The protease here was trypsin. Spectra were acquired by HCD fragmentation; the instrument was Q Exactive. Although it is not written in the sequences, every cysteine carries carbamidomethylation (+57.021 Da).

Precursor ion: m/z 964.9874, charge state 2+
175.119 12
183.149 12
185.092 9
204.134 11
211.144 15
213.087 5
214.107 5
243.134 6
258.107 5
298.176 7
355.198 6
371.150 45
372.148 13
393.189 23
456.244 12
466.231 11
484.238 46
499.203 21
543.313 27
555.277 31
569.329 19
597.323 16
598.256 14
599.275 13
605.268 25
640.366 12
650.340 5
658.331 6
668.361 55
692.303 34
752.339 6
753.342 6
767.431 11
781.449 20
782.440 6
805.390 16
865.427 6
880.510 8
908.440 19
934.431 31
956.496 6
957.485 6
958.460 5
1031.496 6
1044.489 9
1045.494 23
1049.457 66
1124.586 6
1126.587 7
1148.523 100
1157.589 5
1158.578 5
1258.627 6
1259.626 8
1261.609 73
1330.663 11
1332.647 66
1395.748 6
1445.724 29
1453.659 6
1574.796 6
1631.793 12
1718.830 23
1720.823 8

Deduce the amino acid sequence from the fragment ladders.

A neutral mass of 1927.960 Da follows from the precursor at m/z 964.9874 with charge 2+.

Starting from water plus a proton (19.018), the y series reads from the C-terminus:
y1 175.119: +156.101 = R
y3 393.189: +218.070 = maybe A + M(+15.99), or M + S; order not shown
y5 605.268: +212.079 = maybe D + P; order not shown
y6 692.303: +87.035 = S
y7 805.390: +113.087 = L/I
y8 934.431: +129.041 = E
y9 1049.457: +115.026 = D
y10 1148.523: +99.066 = V
y11 1261.609: +113.086 = L/I
y12 1332.647: +71.038 = A
y13 1445.724: +113.077 = L/I
y(n) 1631.793: +186.069 = maybe W, or A + D, or E + G; order not shown
y(n) 1718.830: +87.037 = S
Intact peptide (MH+) less the final y ion: 210.14 = maybe L/I + P; order not shown

b ions in order from the N-terminus, measured from a proton (1.007):
b2 211.144: +210.137 = maybe L/I + P; order not shown
b3 298.176: +87.032 = S
b4 355.198: +57.022 = G
b5 484.238: +129.040 = E
b6 597.323: +113.085 = L/I
b7 668.361: +71.038 = A
b8 781.449: +113.088 = L/I
b9 880.510: +99.061 = V
b11 1124.586: +244.076 = maybe D + E, or M(+15.99) + P; order not shown

These singly charged ions give only part of the sequence: [210.137 Da]SGELALVDELS[212.079 Da][218.070 Da]R. Leu and Ile weigh the same, so both are written L.

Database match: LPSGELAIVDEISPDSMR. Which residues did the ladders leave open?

210.137 Da is LP, whose residues add up to 210.137.
212.079 Da is PD, whose residues add up to 212.080.
218.070 Da is SM, whose residues add up to 218.073.
Whole peptide: calculated 1927.956 Da, measured 1927.960.

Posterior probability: 99%
Fragment ions: 175.119 (y1); 183.149 (a2); 185.092 (int PS); 211.144 (b2); 213.087 (int PD); 243.134 (int EL); 298.176 (b3); 355.198 (b4); 393.189 (y3); 456.244 (a5); 466.231 (b5-H2O); 484.238 (b5); 555.277 (int PSGELA); 569.329 (a6); 597.323 (b6); 605.268 (y5); 640.366 (a7); 668.361 (b7); 692.303 (y6); 781.449 (b8); 805.390 (y7); 880.510 (b9); 908.440 (y17++); 934.431 (y8); 1049.457 (y9); 1124.586 (b11); 1148.523 (y10); 1261.609 (y11); 1332.647 (y12); 1445.724 (y13); 1631.793 (y15); 1718.830 (y16)